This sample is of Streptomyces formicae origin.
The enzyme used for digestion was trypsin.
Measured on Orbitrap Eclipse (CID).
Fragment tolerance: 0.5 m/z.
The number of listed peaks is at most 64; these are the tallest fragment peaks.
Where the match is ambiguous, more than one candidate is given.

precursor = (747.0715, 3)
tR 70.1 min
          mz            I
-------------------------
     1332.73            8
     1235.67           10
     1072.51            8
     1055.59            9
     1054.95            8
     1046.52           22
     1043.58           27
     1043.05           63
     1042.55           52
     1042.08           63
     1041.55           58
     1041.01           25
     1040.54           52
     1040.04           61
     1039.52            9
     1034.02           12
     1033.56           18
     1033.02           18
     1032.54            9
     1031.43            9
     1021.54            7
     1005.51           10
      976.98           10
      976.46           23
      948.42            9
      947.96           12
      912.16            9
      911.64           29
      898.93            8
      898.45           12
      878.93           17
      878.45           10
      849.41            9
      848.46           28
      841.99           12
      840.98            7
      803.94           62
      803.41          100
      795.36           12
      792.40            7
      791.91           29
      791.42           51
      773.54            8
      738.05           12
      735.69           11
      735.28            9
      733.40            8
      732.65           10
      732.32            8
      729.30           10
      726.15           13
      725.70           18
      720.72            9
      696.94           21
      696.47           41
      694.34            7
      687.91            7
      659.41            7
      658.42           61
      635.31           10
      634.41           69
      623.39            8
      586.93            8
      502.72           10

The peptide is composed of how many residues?
17 residues in total.

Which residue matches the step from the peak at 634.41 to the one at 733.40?
Gap of 98.99 observed, consistent with residue mass 99.07 for valine (V).

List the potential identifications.
(+304.21)-TLDVDRYNGQDTIVGLR
Chance of being right: 99%

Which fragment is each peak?
502.72 b6++
634.41 b3
635.31 b3 isotope
658.42 y6
659.41 y6 isotope
696.47 y12++
733.40 b4
773.54 y7
791.42 b11++
803.41 y14++
841.99 b12++
848.46 b5
849.41 b5 isotope
898.45 b13++
947.96 b14++
976.46 b15++
1033.02 b16++
1072.51 y10
1235.67 y11

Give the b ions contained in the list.
b3, b4, b5, b6, b11, b12, b13, b14, b15 and b16.